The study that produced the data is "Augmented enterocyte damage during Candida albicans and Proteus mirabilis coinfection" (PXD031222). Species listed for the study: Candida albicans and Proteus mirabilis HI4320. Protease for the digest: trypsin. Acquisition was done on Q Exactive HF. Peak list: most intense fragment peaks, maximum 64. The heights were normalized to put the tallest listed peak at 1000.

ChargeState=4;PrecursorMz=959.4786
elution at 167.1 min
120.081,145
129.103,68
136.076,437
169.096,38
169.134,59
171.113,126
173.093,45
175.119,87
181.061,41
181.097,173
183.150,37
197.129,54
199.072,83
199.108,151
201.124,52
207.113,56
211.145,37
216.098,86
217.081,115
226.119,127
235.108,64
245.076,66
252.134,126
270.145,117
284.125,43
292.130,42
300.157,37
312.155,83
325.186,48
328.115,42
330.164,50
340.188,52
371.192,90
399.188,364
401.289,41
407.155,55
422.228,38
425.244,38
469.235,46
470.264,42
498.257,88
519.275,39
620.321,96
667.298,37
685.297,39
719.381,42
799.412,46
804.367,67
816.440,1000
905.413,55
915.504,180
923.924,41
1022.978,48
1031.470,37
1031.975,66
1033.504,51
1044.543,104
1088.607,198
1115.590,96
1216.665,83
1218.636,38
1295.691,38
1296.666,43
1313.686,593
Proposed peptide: FSGDLFHTKPLEEESESQYALIPTAEVPVTNMVR
Estimated confidence: high
Mods: none
Calculated monoisotopic mass: 3833.8822 Da
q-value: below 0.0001
Protein: Serine--tRNA ligase (serS, B4EV93)
Observed mass: 3833.885 Da
Order not shown by the fragments: F1-S2, L5-F6, P10-E16, S17-Q18, Y19-I22, P23-T24, N31-V33
Peak assignments: [(175.119, "y(1)+"), (519.275, "y(4)+"), (620.321, "y(5)+"), (719.381, "y(6)+"), (816.440, "y(7)+"), (915.504, "y(8)+"), (1044.543, "y(9)+"), (1115.590, "y(10)+"), (1313.686, "y(12)+"), (235.108, "b(2)+"), (292.130, "b(3)+"), (407.155, "b(4)+"), (667.298, "b(6)+"), (804.367, "b(7)+"), (905.413, "b(8)+"), (1033.504, "b(9)+"), (923.924, "b(16)++"), (1031.470, "b(18)++"), (799.412, "y(7)-NH3+"), (1295.691, "y(12)-H2O+"), (1296.666, "y(12)-NH3+"), (1022.978, "b(18)-NH3++"), (207.113, "a(2)+"), (169.134, "VP-CO internal"), (171.113, "PT-CO internal"), (173.093, "TA internal"), (181.097, "PT-H2O internal"), (183.150, "PL-CO internal"), (197.129, "VP internal"), (199.072, "ES-H2O internal"), (199.108, "PT internal"), (201.124, "VT internal"), (211.145, "PL internal"), (216.098, "SQ internal"), (217.081, "ES internal"), (252.134, "PTA-H2O internal"), (270.145, "PTA internal"), (300.157, "AEV internal"), (340.188, "PLE internal"), (399.188, "PTAE internal"), (498.257, "PTAEV internal"), (120.081, "imm(F)"), (136.076, "imm(Y)"), (1031.975, "b(18)++ isotope")]